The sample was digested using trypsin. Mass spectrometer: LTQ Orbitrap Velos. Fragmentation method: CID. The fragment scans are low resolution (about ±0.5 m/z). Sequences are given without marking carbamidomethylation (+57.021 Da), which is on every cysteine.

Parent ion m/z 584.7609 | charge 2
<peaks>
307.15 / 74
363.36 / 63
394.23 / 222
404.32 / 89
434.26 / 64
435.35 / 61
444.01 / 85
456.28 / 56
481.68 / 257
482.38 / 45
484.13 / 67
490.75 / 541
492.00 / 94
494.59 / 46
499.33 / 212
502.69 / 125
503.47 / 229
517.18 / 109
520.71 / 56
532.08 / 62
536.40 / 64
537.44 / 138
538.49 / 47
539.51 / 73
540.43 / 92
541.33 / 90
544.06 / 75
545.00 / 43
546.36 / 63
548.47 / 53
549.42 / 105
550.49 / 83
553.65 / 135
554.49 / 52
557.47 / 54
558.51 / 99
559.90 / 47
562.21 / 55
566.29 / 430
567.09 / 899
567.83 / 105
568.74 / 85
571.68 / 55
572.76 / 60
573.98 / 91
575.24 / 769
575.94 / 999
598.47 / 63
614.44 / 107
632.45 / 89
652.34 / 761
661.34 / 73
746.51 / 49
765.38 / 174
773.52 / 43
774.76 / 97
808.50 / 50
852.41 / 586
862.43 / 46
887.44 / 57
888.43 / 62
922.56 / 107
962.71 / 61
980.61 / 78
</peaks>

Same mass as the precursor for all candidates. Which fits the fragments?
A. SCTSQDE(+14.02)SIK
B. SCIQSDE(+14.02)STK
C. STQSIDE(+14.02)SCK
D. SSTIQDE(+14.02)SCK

C fits best.

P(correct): 0.90
Peak assignments: precursor-H2O++ = 575.94 | y5 = 652.34 | y7 = 852.41 | y8++ = 490.75 | y3 = 394.23 | b5-H2O = 499.33 | y6 = 765.38 | b5 = 517.18 | b6 = 632.45 | b4 = 404.32 | y8 = 980.61 | y2 = 307.15 | b8 = 862.43